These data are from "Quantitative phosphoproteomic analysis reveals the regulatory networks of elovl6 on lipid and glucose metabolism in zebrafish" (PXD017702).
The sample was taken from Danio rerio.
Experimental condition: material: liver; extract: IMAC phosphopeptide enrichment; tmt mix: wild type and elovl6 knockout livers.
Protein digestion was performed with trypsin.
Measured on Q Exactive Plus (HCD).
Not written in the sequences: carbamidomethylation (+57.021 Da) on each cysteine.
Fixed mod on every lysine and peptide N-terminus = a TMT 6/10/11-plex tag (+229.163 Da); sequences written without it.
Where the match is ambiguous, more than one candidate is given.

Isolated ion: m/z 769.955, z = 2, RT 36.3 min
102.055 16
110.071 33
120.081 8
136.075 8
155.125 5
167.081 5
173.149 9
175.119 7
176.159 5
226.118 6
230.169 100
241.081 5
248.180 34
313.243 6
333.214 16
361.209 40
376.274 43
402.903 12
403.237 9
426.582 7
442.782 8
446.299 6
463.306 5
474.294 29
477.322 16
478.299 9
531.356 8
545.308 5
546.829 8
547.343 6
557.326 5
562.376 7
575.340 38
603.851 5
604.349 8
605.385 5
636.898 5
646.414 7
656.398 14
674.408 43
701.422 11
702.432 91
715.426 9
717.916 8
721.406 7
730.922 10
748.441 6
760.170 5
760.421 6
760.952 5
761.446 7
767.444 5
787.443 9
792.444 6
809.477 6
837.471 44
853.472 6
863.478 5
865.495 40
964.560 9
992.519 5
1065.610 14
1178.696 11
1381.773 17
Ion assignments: 136.075: Y immonium, 226.118: PQ internal, 230.169: whole tag, 333.214: a1, 361.209: b1, 376.274: y1, 446.299: a2, 474.294: b2, 477.322: y2, 547.343: a3, 557.326: b3-H2O, 575.340: b3, 605.385: y3, 646.414: a4, 656.398: b4-H2O, 674.408: b4, 702.432: y4, 760.952: precursor-H2O 2+, 761.446: precursor-NH3 2+, 809.477: a5, 837.471: b5, 865.495: y5, 964.560: y6, 1065.610: y7, 1178.696: y8
Peptide matches:
#1 MLTVYPQTK	near certain
Modifications: only the fixed ones
Explained intensity: 64%
Residues the ladder does not order: none